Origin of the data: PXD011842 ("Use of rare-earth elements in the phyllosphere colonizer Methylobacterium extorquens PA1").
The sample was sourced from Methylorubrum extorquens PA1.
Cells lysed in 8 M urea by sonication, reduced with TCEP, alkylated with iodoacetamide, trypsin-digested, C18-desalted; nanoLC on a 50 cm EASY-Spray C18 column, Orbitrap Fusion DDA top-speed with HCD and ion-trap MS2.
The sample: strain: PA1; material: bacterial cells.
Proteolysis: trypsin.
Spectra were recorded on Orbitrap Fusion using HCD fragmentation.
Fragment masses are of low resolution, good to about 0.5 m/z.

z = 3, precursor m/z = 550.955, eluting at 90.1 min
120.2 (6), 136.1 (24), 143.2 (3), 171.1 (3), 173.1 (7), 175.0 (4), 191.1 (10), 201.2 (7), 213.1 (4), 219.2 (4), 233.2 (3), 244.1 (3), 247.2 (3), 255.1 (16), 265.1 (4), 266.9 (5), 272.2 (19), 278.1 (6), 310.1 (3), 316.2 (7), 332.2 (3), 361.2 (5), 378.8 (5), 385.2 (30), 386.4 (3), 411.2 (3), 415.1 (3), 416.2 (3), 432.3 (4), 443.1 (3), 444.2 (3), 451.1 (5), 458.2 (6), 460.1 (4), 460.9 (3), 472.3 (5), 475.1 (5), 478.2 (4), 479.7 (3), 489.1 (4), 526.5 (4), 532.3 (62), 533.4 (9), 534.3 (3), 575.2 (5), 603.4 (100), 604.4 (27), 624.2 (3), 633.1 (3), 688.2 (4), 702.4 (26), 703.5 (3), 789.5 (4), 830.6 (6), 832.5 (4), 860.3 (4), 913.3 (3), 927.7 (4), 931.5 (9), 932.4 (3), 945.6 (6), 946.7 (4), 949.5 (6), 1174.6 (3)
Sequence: GGYTVDLDGAVAFLPR
ID confidence: high, 99%
Also possible: none
Calculated monoisotopic mass: 1649.8413 Da; Protein match: 30S ribosomal protein S1 (rpsA, A0A1S1P200); Organism: Methylorubrum extorquens
Fragment assignments: immonium F 120.2 | immonium Y 136.1 | y2-NH3 255.1 | y2 272.2 | b3 278.1 | b4-H2O 361.2 | y3 385.2 | y3 13C 386.4 | b8++ 411.2 | b5 478.2 | y4 532.3 | y4 13C 533.4 | b6-H2O 575.2 | y5 603.4 | y5 13C 604.4 | y6 702.4 | y6 13C 703.5 | y8 830.6 | b9-H2O 860.3 | b10-H2O 931.5 | b10-H2O 13C 932.4 | y9 945.6 | y9 13C 946.7 | b10 949.5